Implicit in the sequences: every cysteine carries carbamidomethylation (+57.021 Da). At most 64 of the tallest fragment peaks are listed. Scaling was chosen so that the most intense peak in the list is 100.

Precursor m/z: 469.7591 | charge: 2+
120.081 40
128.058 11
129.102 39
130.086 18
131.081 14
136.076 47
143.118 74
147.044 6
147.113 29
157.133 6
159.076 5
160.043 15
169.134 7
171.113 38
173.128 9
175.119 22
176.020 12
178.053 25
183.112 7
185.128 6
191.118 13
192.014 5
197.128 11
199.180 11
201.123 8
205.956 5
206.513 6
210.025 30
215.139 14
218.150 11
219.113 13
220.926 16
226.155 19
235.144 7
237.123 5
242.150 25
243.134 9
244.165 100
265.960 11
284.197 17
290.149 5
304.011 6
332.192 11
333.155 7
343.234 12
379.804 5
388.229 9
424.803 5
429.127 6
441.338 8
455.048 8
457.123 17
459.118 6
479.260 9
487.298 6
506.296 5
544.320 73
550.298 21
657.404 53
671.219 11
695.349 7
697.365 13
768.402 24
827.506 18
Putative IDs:
1. GIAFAFNAK [firm]
Molecular formula: C45H67N11O11; Monoisotopic mass: 937.5022 Da; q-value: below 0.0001; Protein's organism: Homo sapiens; Precursor neutral mass: 937.504 Da; Order not fixed by the main ion series: G1-I2
Matched peaks:
mz,ion
147.113,y1 +K
218.150,y2 +A
332.192,y3 +N
479.260,y4 +F
550.298,y5 +A
697.365,y6 +F
768.402,y7 +A
171.113,b2 +GI
242.150,b3 +A
129.102,y1-H2O
130.086,y1-NH3
201.123,y2-NH3
143.118,a2
290.149,internal AFA
333.155,internal AFN
120.081,F immonium

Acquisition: Source species: Homo sapiens. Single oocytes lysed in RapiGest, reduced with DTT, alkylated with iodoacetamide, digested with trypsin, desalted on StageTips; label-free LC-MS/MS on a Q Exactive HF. Experimental condition: material: oocyte (single cell); time: metaphase II; treatment: in vitro maturation. Digestion enzyme: trypsin. MS/MS on Q Exactive HF, fragmentation by HCD.